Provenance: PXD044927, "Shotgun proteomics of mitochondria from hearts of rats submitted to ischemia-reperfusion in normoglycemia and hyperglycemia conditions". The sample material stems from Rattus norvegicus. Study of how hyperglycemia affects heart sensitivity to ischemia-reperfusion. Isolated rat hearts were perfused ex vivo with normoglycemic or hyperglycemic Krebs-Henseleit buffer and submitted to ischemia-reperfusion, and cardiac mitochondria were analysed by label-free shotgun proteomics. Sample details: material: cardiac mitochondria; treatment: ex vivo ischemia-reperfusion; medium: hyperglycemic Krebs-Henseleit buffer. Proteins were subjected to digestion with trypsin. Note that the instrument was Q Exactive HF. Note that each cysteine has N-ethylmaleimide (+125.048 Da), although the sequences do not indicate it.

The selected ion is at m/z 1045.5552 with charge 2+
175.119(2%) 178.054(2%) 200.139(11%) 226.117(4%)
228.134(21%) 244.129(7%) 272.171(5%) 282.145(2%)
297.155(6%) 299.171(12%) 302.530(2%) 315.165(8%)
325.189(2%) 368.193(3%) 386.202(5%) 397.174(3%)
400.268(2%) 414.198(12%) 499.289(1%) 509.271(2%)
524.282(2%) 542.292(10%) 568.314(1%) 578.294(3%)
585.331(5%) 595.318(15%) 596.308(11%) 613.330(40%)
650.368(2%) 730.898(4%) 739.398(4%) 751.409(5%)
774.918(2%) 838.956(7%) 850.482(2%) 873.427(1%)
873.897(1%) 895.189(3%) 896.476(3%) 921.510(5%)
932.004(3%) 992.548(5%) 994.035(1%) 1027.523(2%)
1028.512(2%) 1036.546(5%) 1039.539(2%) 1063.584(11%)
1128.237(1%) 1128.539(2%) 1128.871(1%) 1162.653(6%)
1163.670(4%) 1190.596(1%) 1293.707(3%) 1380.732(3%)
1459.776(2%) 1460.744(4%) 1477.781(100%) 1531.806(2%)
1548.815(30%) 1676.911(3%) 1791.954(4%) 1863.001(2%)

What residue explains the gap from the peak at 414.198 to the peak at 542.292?
The peaks are 128.094 apart, matching lysine (K) with residue mass 128.095.

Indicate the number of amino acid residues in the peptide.
Number of residues: 20.

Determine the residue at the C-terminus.
R, that is, arginine.

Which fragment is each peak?
175.119: y1 +R
272.171: y2 +P
400.268: y3 +K
650.368: y5 +YS
751.409: y6 +T
850.482: y7 +V
921.510: y8 +A
992.548: y9 +A
1063.584: y10 +A
1162.653: y11 +V
1293.707: y12 +M
1380.732: y13 +S
1477.781: y14 +P
739.398: y14++
1548.815: y15 +A
774.918: y15++
1676.911: y16 +K
838.956: y16++
1791.954: y17 +D
896.476: y17++
1863.001: y18 +A
932.004: y18++
228.134: b2 +NL
299.171: b3 +A
414.198: b4 +D
542.292: b5 +K
613.330: b6 +A
1027.523: b10
1459.776: y14-H2O
1460.744: y14-NH3
1531.806: y15-NH3
282.145: b3-NH3
397.174: b4-NH3
524.282: b5-H2O
595.318: b6-H2O
596.308: b6-NH3
200.139: a2
386.202: a4
585.331: a6
1036.546: prec-H2O++
244.129: int DK
315.165: int ADK

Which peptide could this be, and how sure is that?
NLADKAPSMVAAAVTYSKPR (prob. 0.99)

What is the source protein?
ATP synthase F(0) complex subunit g, mitochondrial (Atp5mg, Q6PDU7), residues 7 to 26.

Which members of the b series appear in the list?
b2, b3, b4, b5, b6 and b10.

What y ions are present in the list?
y1, y2, y3, y5, y6, y7, y8, y9, y10, y11, y12, y13, y14, y15, y16, y17 and y18.